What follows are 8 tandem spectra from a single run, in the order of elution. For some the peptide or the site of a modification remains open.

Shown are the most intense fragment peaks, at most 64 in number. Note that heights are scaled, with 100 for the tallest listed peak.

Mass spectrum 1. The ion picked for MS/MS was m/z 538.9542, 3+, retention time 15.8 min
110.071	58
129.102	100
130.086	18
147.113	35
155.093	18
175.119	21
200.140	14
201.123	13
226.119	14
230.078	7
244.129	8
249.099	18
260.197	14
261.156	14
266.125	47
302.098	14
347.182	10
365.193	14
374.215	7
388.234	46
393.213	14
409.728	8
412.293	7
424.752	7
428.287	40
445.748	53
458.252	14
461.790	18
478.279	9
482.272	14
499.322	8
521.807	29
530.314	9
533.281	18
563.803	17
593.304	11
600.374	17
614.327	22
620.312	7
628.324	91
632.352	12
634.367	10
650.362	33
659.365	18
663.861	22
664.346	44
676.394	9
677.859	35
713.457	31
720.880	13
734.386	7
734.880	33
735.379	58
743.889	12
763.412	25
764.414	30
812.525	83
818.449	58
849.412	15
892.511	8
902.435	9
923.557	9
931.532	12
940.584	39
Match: RIAAGCGRPLMEVNK (prob. 0.90)
Modified residues: none
Theoretical neutral mass: 1613.8494 Da
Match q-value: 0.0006
Peak identities: {"129.102": "y1-H2O", "130.086": "y1-NH3", "147.113": "y1", "244.129": "y2-NH3", "261.156": "y2", "393.213": "b8^2", "533.281": "prec-NH3^3", "563.803": "b11^2", "593.304": "y11-H2O^2", "620.312": "y5", "628.324": "b12^2", "677.859": "b13^2", "720.880": "y14-H2O^2", "734.880": "b14^2", "735.379": "b14^2 M+1"}
Looks chimeric with: HQVLTAPAIK, 2+, precursor 539.32. Ions: y2 260.197, b2 266.125, b3 365.193, y4 428.287, b4 478.279, y5 499.322, y6 600.374, b6 650.362, y7 713.457, y8 812.525, b8 818.449, b9 931.532, y9 940.584

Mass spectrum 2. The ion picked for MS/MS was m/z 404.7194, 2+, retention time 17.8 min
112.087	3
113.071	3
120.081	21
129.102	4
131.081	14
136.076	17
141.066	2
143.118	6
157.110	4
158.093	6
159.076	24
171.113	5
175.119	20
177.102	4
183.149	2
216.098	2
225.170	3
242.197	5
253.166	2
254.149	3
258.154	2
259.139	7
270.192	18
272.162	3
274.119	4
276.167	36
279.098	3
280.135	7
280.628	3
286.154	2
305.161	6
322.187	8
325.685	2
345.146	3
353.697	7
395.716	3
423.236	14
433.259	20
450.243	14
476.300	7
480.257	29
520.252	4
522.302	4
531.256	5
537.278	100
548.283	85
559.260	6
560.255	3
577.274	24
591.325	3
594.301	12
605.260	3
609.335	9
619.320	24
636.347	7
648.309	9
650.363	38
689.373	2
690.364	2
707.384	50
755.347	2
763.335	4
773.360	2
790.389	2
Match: TGLSQFR (prob. 0.99)
Modified residues: none
Theoretical neutral mass: 807.4239 Da
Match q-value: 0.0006
Peak identities: {"112.087": "imm R-NH3", "120.081": "imm F", "131.081": "a2", "141.066": "b2-H2O", "143.118": "int. GL-CO", "157.110": "y1-H2O", "158.093": "y1-NH3", "159.076": "b2", "171.113": "int. GL", "175.119": "y1", "216.098": "int. SQ", "254.149": "b3-H2O", "272.162": "b3", "305.161": "y2-NH3", "322.187": "y2", "325.685": "y5^2", "395.716": "prec-H2O^2", "450.243": "y3", "520.252": "y4-NH3", "537.278": "y4", "650.363": "y5", "689.373": "y6-H2O", "690.364": "y6-NH3", "707.384": "y6"}
Looks chimeric with: RLYDANGFTR, 3+, precursor 404.88. Ions: b2 270.192, y2 276.167, y3 423.236, b3 433.259, y4 480.257, b4 548.283, y5 594.301, b5 619.320, b7 790.389

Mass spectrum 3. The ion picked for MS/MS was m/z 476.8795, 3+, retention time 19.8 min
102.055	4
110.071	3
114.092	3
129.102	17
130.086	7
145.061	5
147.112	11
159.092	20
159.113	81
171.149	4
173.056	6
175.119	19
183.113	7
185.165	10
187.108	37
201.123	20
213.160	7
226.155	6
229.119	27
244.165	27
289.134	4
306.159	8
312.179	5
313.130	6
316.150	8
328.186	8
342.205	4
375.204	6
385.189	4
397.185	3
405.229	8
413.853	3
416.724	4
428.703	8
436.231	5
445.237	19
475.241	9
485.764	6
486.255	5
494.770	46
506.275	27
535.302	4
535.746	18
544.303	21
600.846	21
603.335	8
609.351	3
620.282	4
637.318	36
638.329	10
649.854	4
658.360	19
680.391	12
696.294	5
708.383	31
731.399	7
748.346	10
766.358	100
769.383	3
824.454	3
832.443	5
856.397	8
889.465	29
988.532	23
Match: DGWDVSHQEPMK (prob. 0.80); alternatively DGWDVSHQEMPK (prob. 0.05)
Peak identities (top candidate): {"102.055": "imm E", "110.071": "imm H", "129.102": "y1-H2O", "130.086": "y1-NH3", "145.061": "a2", "147.112": "y1", "159.092": "imm W", "173.056": "b2", "375.204": "y3", "385.189": "y6^2", "428.703": "y7^2", "535.746": "y9^2", "620.282": "y10-NH3^2", "856.397": "y7"}
Looks chimeric with: LDLVVGTQKYHR, 3+, precursor 476.94. Ions: y1 175.119, b2 229.119, y2 312.179, y3 475.241, y4 603.335, y5 731.399, y6 832.443, y7 889.465, y8 988.532

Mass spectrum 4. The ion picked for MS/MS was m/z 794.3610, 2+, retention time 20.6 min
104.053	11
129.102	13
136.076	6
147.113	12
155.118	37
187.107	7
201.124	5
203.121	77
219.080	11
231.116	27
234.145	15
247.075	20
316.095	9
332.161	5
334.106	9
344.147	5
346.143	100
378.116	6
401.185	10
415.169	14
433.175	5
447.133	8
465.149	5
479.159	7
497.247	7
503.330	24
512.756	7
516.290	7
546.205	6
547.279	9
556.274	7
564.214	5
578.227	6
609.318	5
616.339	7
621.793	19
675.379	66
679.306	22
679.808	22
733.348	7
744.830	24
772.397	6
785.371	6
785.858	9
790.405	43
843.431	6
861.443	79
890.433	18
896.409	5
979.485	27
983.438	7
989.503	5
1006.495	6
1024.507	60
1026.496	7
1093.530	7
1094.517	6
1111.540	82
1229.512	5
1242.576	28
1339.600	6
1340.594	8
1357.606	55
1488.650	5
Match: VMDMSYADGDRISK (prob. 0.99)
Modified residues: none
Theoretical neutral mass: 1586.7069 Da
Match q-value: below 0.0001
Peak identities: {"104.053": "imm M", "129.102": "y1-H2O", "136.076": "imm Y", "147.113": "y1", "201.124": "int. IS", "203.121": "a2", "219.080": "int. MS", "231.116": "b2", "234.145": "y2", "247.075": "int. MD", "316.095": "int. DMS-H2O", "334.106": "int. DMS", "346.143": "b3", "378.116": "int. MDM", "465.149": "int. MDMS", "503.330": "y4", "512.756": "y9^2", "546.205": "b5-H2O", "556.274": "y10^2", "564.214": "b5", "621.793": "y11^2", "675.379": "y6", "679.306": "y12^2", "679.808": "y12^2 M+1", "744.830": "y13^2", "772.397": "y7-H2O", "790.405": "y7", "843.431": "y8-H2O", "861.443": "y8", "1006.495": "y9-H2O", "1024.507": "y9", "1093.530": "y10-H2O", "1094.517": "y10-NH3", "1111.540": "y10", "1242.576": "y11", "1339.600": "y12-H2O", "1340.594": "y12-H2O M+1", "1357.606": "y12", "1488.650": "y13"}

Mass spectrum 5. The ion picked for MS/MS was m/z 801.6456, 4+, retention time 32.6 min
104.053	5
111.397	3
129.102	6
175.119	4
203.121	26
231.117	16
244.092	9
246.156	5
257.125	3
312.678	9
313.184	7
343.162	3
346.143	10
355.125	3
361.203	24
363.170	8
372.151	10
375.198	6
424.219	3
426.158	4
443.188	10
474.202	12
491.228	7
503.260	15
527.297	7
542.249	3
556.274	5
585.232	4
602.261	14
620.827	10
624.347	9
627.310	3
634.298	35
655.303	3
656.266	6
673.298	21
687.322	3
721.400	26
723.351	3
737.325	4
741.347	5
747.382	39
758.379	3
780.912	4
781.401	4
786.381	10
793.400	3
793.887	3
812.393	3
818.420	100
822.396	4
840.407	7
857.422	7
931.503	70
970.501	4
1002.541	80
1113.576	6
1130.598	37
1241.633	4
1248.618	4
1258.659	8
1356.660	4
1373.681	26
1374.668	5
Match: TGDDLESLYHEAAAVAPSKPEDSVPPPSAPR (prob. 0.60)
Peak identities: {"175.119": "y1", "312.678": "y6^2", "361.203": "y7^2", "503.260": "y10-NH3^2", "527.297": "y5", "624.347": "y6", "721.400": "y7", "737.325": "b14^2", "780.912": "y15^2", "822.396": "b16^2", "1248.618": "y12"}
Looks chimeric with: MVDQQAIALMQEAR, 2+, precursor 802.40. Ions: b2 231.117, y2 246.156, b3 346.143, y3 375.198, b4 474.202, b5 602.261, y5 634.298, b6 673.298, y6 747.382, b7 786.381, y7 818.420, b8 857.422, y8 931.503, b9 970.501, y9 1002.541, y10 1130.598, y11 1258.659, y12 1373.681

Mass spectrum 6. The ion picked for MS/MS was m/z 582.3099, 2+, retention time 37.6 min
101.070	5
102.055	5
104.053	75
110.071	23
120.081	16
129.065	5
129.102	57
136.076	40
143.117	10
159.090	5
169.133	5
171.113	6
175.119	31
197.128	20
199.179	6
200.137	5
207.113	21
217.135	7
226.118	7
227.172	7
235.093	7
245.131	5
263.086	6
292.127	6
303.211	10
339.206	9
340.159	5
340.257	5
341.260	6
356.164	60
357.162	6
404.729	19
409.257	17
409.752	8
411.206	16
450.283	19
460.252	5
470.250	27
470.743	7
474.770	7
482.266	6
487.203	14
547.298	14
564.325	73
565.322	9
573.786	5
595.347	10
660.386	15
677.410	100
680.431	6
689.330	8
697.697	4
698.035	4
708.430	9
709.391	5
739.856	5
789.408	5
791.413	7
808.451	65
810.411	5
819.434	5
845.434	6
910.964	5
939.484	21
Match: [-17.0265]-QIMMLNFKR (prob. 0.99)
Modified residues: cyclisation to pyroglutamate on the N-terminus
Theoretical neutral mass: 1162.5991 Da
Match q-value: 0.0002
Peak identities: {"101.070": "imm Q", "104.053": "imm M", "120.081": "imm F", "175.119": "y1", "197.128": "a2", "207.113": "b2-H2O", "217.135": "int. IM-CO", "235.093": "int. MM-CO", "245.131": "int. IM", "263.086": "int. MM", "303.211": "y2", "339.206": "y5^2", "356.164": "b3", "404.729": "y6^2", "450.283": "y3", "470.250": "y7^2", "487.203": "b4", "547.298": "y4-NH3", "564.325": "y4", "660.386": "y5-NH3", "677.410": "y5", "808.451": "y6", "939.484": "y7"}

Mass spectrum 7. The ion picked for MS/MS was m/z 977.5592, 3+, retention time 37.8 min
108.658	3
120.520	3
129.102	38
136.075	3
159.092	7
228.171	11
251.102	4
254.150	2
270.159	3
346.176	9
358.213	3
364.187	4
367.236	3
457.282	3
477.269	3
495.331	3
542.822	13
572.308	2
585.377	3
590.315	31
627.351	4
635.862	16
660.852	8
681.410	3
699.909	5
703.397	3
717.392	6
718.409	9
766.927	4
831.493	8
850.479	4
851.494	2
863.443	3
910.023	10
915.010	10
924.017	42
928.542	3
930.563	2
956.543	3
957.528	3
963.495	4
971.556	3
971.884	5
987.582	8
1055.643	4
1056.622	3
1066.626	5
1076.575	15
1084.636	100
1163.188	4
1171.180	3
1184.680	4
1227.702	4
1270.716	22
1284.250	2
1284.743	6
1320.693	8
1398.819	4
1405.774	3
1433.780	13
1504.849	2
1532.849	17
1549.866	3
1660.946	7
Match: YSILEGGSRIPFIVKWPGVIKPGTTSK (prob. 0.99)
Modified residues: none
Theoretical neutral mass: 2929.6429 Da
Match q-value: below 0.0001
Peak identities: {"129.102": "y1-H2O", "136.075": "imm Y", "228.171": "int. VK", "251.102": "b2", "254.150": "int. PGV", "346.176": "b3-H2O", "358.213": "int. IPF", "364.187": "b3", "367.236": "int. PGVI", "457.282": "int. PFIV", "477.269": "b4", "495.331": "int. PGVIK", "542.822": "y11^2", "572.308": "y6-H2O", "585.377": "int. PFIVK", "590.315": "y6", "627.351": "y12-NH3^2", "635.862": "y12^2", "660.852": "b12^2", "699.909": "y13^2", "717.392": "b13^2", "718.409": "y7", "766.927": "b14^2", "831.493": "y8", "915.010": "b16-H2O^2", "924.017": "b16^2", "930.563": "y9", "963.495": "b9", "971.556": "prec-H2O^3", "971.884": "prec-NH3^3", "987.582": "y10", "1066.626": "y11-H2O", "1076.575": "b10", "1084.636": "y11", "1171.180": "b21^2", "1227.702": "y23^2", "1270.716": "y12", "1284.250": "y24^2", "1284.743": "y24^2 M+1", "1320.693": "b12", "1398.819": "y13", "1433.780": "b13", "1504.849": "a14", "1532.849": "b14", "1660.946": "b15"}

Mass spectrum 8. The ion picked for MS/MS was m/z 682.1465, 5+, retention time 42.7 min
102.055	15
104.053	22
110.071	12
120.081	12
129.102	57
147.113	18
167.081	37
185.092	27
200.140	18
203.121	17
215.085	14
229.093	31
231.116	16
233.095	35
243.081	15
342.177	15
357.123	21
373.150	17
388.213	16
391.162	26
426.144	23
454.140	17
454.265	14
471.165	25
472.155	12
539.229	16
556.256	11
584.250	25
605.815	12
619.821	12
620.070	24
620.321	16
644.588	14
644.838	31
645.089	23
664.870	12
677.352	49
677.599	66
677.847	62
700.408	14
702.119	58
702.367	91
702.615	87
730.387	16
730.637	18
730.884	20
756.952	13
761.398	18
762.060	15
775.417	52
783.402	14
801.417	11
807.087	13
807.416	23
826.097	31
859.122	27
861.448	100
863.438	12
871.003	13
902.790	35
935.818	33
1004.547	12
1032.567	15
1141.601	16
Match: EMNNIVMVGHSMGGLITRFNNSTKPWTLMK (prob. 0.90)
Modified residues: none
Theoretical neutral mass: 3405.6818 Da
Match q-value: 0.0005
Peak identities: {"102.055": "a1", "104.053": "imm M", "110.071": "imm H", "120.081": "imm F", "129.102": "y1-H2O", "147.113": "y1", "233.095": "a2", "243.081": "b2-H2O", "342.177": "int. NNI", "357.123": "b3-H2O", "388.213": "y6^2", "471.165": "b4-H2O", "472.155": "b4-NH3", "584.250": "b5-H2O", "761.398": "y20^3", "775.417": "y6", "807.087": "y21^3", "807.416": "y21^3 M+1", "826.097": "y22^3", "859.122": "y23^3", "902.790": "y24^3", "935.818": "y25^3", "1004.547": "y8", "1032.567": "y18^2", "1141.601": "y20^2"}

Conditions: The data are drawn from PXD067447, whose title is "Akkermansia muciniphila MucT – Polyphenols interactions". Sample species: Akkermansia muciniphila ATCC BAA-835. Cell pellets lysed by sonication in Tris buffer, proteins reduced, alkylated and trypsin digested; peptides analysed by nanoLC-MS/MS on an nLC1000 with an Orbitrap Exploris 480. Recorded for this sample: strain: MucT (ATCC BAA-835); material: cells; medium: basal medium; treatment: vehicle control; time: 12 h. The protease here was trypsin. Instrument = Orbitrap Exploris 480; fragmentation = HCD.